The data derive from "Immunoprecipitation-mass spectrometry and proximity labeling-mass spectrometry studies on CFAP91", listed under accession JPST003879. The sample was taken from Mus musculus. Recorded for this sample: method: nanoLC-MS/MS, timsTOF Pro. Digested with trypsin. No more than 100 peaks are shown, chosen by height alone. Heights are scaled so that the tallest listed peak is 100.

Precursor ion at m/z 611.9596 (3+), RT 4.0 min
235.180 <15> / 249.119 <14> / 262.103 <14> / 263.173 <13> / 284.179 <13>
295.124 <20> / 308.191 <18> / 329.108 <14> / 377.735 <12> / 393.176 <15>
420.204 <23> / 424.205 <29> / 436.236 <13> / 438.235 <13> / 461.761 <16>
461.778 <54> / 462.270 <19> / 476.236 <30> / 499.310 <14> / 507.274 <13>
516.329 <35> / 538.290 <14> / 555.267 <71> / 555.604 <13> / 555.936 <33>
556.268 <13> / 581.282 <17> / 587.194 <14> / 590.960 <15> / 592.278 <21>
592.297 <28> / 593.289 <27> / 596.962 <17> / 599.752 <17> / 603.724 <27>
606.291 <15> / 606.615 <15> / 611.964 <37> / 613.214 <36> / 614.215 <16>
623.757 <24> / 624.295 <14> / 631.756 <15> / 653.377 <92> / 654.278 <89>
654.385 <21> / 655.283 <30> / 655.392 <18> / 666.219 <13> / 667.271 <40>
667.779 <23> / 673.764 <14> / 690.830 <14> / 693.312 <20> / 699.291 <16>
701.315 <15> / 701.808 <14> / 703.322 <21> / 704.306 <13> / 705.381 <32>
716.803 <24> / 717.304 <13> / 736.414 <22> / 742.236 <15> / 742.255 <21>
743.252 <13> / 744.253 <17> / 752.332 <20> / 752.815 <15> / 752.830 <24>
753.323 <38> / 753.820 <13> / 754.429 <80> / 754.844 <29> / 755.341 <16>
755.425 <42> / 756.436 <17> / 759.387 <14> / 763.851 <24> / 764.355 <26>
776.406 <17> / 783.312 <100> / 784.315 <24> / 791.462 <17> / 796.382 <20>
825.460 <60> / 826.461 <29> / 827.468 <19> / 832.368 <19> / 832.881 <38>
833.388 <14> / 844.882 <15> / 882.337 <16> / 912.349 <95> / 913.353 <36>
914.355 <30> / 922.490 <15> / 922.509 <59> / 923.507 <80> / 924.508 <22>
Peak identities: 653.377 (y(6)) | 754.429 (y(7) +T) | 825.460 (y(8) +A) | 922.509 (y(9) +P) | 461.761 (y(9)^2) | 763.851 (y(14)^2) | 832.368 (y(15)^2 +H) | 654.278 (b(5)) | 783.312 (b(6) +E) | 912.349 (b(7) +E) | 716.803 (b(12)^2) | 752.332 (b(13)^2 +A) | 736.414 (y(7)-18) | 690.830 (y(13)-17^2) | 754.844 (y(14)-18^2) | 476.236 (b(4)-18) | 606.291 (precursor-17^3) | 654.385 (y(6) iso1) | 655.283 (b(5) iso1) | 655.392 (y(6) iso2) | 717.304 (b(12)^2 iso1) | 752.830 (b(13)^2 iso1) | 755.341 (y(14)-18^2 iso1) | 755.425 (y(7) iso1) | 764.355 (y(14)^2 iso1) | 784.315 (b(6) iso1) | 826.461 (y(8) iso1) | 827.468 (y(8) iso2) | 913.353 (b(7) iso1) | 914.355 (b(7) iso2)
Sequence: [Carbamidomethyl]-IHEGC[Carbamidomethyl]EEPATHNALAK
Confidence in the match: 75%
Other possibilities: IH[Carbamidomethyl]EGC[Carbamidomethyl]EEPATHNALAK, 10%
The peaks do not settle the modification site.